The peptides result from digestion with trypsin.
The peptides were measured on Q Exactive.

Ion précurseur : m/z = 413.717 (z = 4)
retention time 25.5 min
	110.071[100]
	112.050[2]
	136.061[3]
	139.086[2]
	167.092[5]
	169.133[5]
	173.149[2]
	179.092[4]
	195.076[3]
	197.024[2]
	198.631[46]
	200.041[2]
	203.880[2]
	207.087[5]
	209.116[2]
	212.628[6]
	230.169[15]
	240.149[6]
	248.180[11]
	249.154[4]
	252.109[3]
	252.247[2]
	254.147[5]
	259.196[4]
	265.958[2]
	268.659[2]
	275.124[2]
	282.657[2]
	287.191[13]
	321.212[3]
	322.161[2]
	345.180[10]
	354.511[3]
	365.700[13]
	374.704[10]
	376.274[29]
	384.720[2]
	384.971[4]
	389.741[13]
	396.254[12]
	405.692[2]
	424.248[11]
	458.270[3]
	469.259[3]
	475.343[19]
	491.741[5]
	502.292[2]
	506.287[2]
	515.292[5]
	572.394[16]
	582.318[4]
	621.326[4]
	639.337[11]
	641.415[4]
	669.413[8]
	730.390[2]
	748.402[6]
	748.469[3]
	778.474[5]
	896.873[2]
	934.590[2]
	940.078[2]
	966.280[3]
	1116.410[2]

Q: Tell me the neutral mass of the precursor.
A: 1650.839 Da, i.e. (m/z − 1.00728) × 4.

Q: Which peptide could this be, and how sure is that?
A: {"[+229.1629]-GHTGGHHS[+79.9663]PVK[+229.1629]": 0.99}

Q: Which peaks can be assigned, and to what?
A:
| m/z | ion |
|---|---|
| 110.07 | imm H |
| 212.63 | b2++ |
| 230.17 | cleaved tag |
| 252.11 | int GGH |
| 254.15 | b3-H2O++ |
| 259.20 | a1+ |
| 275.12 | int HH |
| 282.66 | b4-H2O++ |
| 287.19 | b1+ |
| 321.21 | y4-H3PO4++ |
| 376.27 | y1+ |
| 389.74 | y5-H3PO4++ |
| 396.25 | a2+ |
| 424.25 | b2+ |
| 458.27 | y6-H3PO4++ |
| 475.34 | y2+ |
| 491.74 | b8-H3PO4++ |
| 515.29 | y8-H3PO4++ |
| 572.39 | y3+ |
| 582.32 | b4+ |
| 621.33 | b5-H2O+ |
| 639.34 | b5+ |
| 641.42 | y4-H3PO4+ |
| 778.47 | y5-H3PO4+ |

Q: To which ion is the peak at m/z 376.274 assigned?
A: Peak m/z 376.274 -> y1+: the last residue (K), charge 1+.

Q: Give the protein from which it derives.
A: Selenocysteine lyase (SCLY, Q96I15), residues 122 to 132.

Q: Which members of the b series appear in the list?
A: b1, b2, b4 and b5.